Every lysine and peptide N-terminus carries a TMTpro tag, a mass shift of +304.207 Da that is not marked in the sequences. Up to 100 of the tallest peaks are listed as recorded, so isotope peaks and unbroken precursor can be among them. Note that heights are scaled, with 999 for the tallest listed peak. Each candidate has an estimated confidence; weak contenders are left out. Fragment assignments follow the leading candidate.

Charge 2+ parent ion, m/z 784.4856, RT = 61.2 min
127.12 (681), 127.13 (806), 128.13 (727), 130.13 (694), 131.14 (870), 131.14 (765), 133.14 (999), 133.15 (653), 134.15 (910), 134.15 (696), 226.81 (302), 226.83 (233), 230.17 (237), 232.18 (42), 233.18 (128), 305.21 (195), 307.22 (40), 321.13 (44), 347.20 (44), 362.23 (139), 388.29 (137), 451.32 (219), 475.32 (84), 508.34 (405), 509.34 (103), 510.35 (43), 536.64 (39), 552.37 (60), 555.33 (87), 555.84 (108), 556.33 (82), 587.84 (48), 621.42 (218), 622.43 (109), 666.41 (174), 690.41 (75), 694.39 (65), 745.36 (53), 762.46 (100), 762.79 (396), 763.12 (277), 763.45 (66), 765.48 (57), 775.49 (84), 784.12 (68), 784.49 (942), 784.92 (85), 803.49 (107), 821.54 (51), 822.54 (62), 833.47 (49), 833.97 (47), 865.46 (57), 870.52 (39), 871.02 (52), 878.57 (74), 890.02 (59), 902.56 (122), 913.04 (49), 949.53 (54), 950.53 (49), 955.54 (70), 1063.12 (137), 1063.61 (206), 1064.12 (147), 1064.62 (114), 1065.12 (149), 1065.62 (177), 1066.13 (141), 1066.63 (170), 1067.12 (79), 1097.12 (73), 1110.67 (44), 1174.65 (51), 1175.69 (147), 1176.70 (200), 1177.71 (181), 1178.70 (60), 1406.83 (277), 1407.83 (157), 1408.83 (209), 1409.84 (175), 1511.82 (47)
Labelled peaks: 451.32 [y1+ +K]; 552.37 [y2+ +T]; 666.41 [y3+ +N]; 765.48 [y4+ +V]; 878.57 [y5+ +L]; 362.23 [b1+ +G]; 475.32 [b2+ +L]; 690.41 [b5+ +GGT]; 803.49 [b6+ +L]; 902.56 [b7+ +V]; 775.49 [precursor-H2O++]; 784.49 [precursor++]; 305.21 [tag ion]; 127.12 [tag reporter]; 127.13 [tag reporter]; 128.13 [tag reporter]; 130.13 [tag reporter]; 131.14 [tag reporter]; 131.14 [tag reporter]; 133.14 [tag reporter]; 133.15 [tag reporter]; 134.15 [tag reporter]; 134.15 [tag reporter]
Plausible peptides:
- GLGGTLVNTK (0.99)
Mods: only the fixed ones
Matched intensity: 59%
Backbone bonds with an ion: 7 of 9

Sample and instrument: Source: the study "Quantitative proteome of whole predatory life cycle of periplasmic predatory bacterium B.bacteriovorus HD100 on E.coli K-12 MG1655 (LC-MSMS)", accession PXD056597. Organism(s): Bdellovibrio bacteriovorus HD100. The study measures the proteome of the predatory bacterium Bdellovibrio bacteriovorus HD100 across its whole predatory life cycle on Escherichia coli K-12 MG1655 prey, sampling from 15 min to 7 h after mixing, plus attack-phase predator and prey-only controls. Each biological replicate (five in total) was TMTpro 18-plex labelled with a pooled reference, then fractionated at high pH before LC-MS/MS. Experimental condition: strain: HD100 and K-12 MG1655; material: cell pellet; genotype: wild type; medium: Ca/HEPES buffer. Proteins were proteolysed with trypsin. Instrument of acquisition: Orbitrap Fusion Lumos.